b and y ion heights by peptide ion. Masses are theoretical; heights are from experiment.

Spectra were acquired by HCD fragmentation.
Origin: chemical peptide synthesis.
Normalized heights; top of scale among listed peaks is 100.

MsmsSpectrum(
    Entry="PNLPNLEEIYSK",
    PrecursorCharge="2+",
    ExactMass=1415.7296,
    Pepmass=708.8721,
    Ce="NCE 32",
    ions=[(147.113, 3, "y1"), (212.103, 100, "b2"), (234.145, 9, "y2"), (325.187, 32, "b3"), (397.208, 9, "y3"), (510.292, 7, "y4"), (546.782, 12, "y9 2+"), (603.324, 4, "y10 2+"), (639.335, 6, "y5"), (649.367, 1, "b6"), (768.377, 6, "y6"), (881.461, 5, "y7"), (907.452, 3, "b8"), (995.504, 7, "y8"), (1020.536, 2, "b9"), (1092.557, 68, "y9"), (1205.641, 10, "y10"), (1319.684, 5, "y11")]
)

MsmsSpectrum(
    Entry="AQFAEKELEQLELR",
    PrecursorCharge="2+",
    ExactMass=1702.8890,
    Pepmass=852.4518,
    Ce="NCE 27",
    ions=[(175.119, 14, "y1"), (200.103, 57, "b2"), (288.203, 33, "y2"), (347.171, 40, "b3"), (417.246, 14, "y3"), (418.208, 21, "b4"), (530.330, 12, "y4"), (547.251, 23, "b5"), (579.330, 13, "y9 2+"), (587.791, 2, "b10 2+"), (643.851, 9, "y10 2+"), (658.388, 30, "y5"), (675.346, 6, "b6"), (679.370, 26, "y11 2+"), (708.854, 1, "b12 2+"), (752.904, 100, "y12 2+"), (787.431, 36, "y6"), (804.389, 23, "b7"), (816.933, 12, "y13 2+"), (900.515, 44, "y7"), (917.473, 13, "b8"), (1029.557, 67, "y8"), (1046.515, 12, "b9"), (1157.652, 54, "y9"), (1174.574, 4, "b10"), (1286.695, 36, "y10"), (1357.732, 28, "y11"), (1416.701, 9, "b12"), (1504.801, 23, "y12"), (1529.785, 4, "b13")]
)

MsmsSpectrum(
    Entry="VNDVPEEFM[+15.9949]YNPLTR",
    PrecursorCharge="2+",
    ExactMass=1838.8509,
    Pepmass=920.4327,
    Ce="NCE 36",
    ions=[(175.119, 8, "y1"), (214.119, 26, "b2"), (276.167, 4, "y2"), (329.146, 100, "b3"), (428.214, 1, "b4"), (486.303, 22, "y4"), (600.346, 9, "y5"), (706.829, 3, "y11 2+"), (763.410, 12, "y6"), (910.445, 4, "y7"), (1057.514, 4, "y8"), (1186.556, 4, "y9"), (1315.599, 2, "y10"), (1412.651, 8, "y11")]
)

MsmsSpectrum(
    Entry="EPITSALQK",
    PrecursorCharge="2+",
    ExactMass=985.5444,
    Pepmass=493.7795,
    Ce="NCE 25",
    ions=[(147.113, 12, "y1"), (227.103, 1, "b2"), (275.171, 8, "y2"), (324.190, 3, "y6 2+"), (380.732, 16, "y7 2+"), (388.255, 9, "y3"), (429.258, 9, "y8 2+"), (459.293, 24, "y4"), (546.325, 63, "y5"), (647.372, 100, "y6"), (760.456, 29, "y7")]
)

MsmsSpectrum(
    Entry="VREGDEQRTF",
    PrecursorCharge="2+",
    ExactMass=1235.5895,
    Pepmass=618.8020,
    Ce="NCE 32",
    ions=[(166.086, 21, "y1"), (256.177, 16, "b2"), (267.134, 14, "y2"), (485.739, 56, "b8 2+"), (536.263, 19, "b9 2+"), (551.294, 70, "y4"), (557.268, 100, "b5"), (569.268, 10, "y9 2+"), (680.336, 72, "y5"), (686.310, 67, "b6"), (814.369, 21, "b7"), (852.385, 29, "y7"), (981.427, 60, "y8")]
)

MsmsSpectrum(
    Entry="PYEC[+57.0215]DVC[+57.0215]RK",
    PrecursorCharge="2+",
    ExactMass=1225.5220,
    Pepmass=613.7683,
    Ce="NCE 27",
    ions=[(147.113, 3, "y1"), (261.123, 52, "b2"), (303.214, 6, "y2"), (390.166, 35, "b3"), (419.189, 5, "y6 2+"), (463.245, 12, "y3"), (483.710, 28, "y7 2+"), (540.716, 18, "b8 2+"), (562.313, 31, "y4"), (565.242, 80, "y8 2+"), (665.224, 24, "b5"), (677.340, 20, "y5"), (764.292, 4, "b6"), (837.371, 53, "y6"), (924.323, 2, "b7"), (966.413, 100, "y7"), (1080.424, 4, "b8"), (1129.476, 37, "y8")]
)